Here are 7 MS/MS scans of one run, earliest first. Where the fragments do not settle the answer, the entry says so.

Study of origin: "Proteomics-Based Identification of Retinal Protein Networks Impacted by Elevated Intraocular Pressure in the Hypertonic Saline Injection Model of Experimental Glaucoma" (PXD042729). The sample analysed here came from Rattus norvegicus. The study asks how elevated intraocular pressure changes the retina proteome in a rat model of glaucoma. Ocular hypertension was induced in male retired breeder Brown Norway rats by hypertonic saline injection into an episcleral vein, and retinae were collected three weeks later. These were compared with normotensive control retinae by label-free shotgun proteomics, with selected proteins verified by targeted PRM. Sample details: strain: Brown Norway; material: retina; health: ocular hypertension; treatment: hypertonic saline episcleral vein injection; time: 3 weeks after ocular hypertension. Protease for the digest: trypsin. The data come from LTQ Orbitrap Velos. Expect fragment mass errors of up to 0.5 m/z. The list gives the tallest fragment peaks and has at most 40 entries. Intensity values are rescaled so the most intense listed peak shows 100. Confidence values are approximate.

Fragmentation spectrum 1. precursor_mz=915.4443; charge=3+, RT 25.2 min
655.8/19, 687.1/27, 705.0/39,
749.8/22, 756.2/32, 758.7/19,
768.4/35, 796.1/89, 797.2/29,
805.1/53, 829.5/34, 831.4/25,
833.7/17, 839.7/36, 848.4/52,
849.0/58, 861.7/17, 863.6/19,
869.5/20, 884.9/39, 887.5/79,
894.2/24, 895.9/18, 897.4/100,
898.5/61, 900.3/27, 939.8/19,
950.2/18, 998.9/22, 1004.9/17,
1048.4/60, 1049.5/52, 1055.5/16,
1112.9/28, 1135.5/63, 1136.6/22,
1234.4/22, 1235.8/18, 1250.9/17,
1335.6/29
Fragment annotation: no ion series assigned
Proposed sequence: none found

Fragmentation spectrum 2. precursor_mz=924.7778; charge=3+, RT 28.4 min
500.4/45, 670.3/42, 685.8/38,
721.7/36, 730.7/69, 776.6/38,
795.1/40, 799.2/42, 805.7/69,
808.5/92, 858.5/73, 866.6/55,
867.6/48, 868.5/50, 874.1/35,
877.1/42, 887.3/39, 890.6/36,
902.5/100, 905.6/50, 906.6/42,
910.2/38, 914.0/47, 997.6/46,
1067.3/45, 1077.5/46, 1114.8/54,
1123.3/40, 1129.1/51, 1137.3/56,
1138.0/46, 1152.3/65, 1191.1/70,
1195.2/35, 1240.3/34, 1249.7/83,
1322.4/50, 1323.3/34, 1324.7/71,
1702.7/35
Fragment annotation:
1249.7,b23^2
858.5,y7
730.7,b13^2 or y6
1137.3,b21^2
866.6,b8
500.4,y4
795.1,b14^2
Proposed sequence: RTGYESGDYEMLGEGLGVKETPQQK (0.75) / none of these (0.25)

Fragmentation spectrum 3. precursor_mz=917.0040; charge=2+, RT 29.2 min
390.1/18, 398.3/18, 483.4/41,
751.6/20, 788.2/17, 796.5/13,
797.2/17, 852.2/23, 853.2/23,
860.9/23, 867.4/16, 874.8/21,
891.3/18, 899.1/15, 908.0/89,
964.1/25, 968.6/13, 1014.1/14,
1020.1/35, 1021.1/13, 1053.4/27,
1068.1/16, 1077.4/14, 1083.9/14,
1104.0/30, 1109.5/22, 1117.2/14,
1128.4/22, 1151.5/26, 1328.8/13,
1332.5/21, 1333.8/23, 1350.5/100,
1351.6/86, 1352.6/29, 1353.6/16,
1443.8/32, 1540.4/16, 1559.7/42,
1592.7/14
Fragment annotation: no ion series assigned
Proposed sequence: unidentified

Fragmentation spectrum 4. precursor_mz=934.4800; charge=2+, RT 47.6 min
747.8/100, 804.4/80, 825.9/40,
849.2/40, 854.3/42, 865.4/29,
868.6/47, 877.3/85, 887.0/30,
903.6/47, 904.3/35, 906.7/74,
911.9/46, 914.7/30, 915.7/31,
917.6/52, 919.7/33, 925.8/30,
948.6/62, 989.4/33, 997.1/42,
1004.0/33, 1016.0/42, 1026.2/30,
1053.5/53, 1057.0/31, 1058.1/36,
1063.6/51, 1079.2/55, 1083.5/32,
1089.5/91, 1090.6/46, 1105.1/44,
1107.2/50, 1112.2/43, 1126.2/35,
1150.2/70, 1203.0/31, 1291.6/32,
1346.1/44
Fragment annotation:
917.6,b9
1291.6,b13
925.8,precursor-H2O^2
Proposed sequence: DPSTSAMVKSSTVSGSKAK (0.35) / IQLM(ox)YIWVDGTGEGLR via the M+1 peak (0.15) / none of these (0.50)
The evidence is split between these peptides.

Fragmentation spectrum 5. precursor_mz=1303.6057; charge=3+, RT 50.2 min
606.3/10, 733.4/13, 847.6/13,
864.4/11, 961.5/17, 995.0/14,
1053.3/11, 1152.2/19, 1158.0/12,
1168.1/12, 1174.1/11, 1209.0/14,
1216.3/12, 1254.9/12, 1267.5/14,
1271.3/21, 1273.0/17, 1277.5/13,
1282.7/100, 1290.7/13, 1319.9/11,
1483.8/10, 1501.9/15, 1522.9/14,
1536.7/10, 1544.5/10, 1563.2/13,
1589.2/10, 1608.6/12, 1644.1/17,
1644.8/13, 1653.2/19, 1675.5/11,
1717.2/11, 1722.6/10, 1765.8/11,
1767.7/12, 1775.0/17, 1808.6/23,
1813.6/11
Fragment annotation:
1808.6,b15
961.5,y8 or b16^2
1273.0,y22^2
1209.0,y21^2
733.4,y6
1254.9,y32^3 or b32^3
1608.6,b13
606.3,b5
Proposed sequence: M(ox)VDEDQDEEEEKDSILGQLQNLQNMDLDTIKEK (0.85) / MVDEDQDEEEEKDSILGQLQNLQNM(ox)DLDTIKEK (0.05)
Same sequence; the site is what is uncertain.

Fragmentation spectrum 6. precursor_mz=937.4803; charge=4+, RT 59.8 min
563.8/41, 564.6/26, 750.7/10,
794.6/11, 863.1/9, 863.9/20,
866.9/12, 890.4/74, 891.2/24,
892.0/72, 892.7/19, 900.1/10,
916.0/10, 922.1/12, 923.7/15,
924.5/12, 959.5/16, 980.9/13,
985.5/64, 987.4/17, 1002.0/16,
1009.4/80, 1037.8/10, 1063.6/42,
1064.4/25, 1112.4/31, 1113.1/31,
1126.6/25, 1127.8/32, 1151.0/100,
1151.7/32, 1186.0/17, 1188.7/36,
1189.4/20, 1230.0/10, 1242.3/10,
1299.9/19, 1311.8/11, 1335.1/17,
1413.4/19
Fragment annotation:
1151.0,y31^3
890.4,y24^3
985.5,y27^3
563.8,y11^2
1188.7,y32^3
1127.8,y20^2
1112.4,y30^3
1126.6,y11
1335.1,y24^2
923.7,b8 or y25^3
794.6,b7
750.7,y14^2
Proposed sequence: ALIDM(ox)YAEGVADLDEIVLHYPYIPPGEKEASLAK (0.90)

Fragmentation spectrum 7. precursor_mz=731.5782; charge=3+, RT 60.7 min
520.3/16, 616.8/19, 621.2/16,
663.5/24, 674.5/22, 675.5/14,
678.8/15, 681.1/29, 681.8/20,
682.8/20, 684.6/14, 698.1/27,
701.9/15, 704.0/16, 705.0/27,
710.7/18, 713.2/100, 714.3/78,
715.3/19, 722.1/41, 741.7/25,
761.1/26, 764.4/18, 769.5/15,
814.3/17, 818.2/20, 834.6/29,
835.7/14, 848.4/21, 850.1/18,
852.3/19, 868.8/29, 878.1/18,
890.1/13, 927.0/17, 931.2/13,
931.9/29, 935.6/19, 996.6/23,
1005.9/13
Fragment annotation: no ion series assigned
Proposed sequence: unassigned